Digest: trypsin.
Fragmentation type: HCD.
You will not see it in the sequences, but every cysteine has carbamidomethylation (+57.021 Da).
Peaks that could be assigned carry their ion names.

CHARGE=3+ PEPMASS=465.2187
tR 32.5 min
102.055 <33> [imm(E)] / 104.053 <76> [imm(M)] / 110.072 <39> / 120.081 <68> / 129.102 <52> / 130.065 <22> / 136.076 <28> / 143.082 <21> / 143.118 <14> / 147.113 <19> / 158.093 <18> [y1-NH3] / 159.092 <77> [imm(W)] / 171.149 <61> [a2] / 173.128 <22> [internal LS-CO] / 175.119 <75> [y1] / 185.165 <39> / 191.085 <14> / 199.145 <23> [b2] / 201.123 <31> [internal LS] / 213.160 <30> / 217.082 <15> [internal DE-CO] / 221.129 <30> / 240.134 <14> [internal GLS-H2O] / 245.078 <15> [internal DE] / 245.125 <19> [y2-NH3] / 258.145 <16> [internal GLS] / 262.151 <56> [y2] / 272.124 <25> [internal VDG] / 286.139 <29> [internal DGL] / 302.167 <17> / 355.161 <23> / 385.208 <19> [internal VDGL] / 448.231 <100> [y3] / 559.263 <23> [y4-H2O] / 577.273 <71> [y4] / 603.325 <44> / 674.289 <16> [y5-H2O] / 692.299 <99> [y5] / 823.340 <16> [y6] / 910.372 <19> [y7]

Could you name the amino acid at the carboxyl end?
R, that is, arginine.

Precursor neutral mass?
1392.634 Da, from (m/z − 1.00728) × 3.

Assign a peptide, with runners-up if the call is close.
VVDGLSMDEWSR
Conf.: 0.99

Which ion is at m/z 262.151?
Peak m/z 262.151 -> y2: the last 2 residues (SR), charge 1+.

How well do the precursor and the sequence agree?
Calc. m/z 465.2187, error -0.1 ppm.

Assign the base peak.
What appears at m/z 448.231 is y3, namely the last 3 residues (WSR), charge 1+.